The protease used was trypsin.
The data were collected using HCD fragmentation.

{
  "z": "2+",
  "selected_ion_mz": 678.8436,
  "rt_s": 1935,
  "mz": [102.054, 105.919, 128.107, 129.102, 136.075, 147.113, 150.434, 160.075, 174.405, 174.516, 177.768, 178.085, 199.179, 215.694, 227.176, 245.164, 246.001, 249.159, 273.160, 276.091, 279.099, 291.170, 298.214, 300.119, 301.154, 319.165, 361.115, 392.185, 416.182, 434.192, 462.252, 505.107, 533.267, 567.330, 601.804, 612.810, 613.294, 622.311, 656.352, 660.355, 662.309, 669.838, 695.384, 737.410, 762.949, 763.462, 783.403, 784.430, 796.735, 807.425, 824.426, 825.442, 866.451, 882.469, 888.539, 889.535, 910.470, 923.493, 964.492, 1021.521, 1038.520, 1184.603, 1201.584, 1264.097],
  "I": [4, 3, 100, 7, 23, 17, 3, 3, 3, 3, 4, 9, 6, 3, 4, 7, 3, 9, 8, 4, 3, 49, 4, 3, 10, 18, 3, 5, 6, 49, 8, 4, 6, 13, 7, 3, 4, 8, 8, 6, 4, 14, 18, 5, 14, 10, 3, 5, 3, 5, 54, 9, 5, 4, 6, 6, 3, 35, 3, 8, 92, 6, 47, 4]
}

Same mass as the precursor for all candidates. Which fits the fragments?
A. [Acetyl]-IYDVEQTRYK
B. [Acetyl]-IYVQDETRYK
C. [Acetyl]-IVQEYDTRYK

Choose A, [Acetyl]-IYDVEQTRYK. Matched b and y ion counts: 12 for A, 5 for B and 3 for C.

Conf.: near certain
Fragment ions: 128.107: a1 | 1038.520: y8 | 824.426: y6 | 291.170: a2 | 434.192: b3 | 1201.584: y9 | 923.493: y7 | 136.075: imm. Y | 695.384: y5 | 319.165: b2 | 147.113: y1 | 669.838: precursor-H2O++ | 567.330: y4 | 301.154: b2-H2O | 462.252: y7++ | 129.102: y1-H2O | 533.267: b4 | 416.182: b3-H2O | 662.309: b5 | 102.054: imm. E | 279.099: internal YD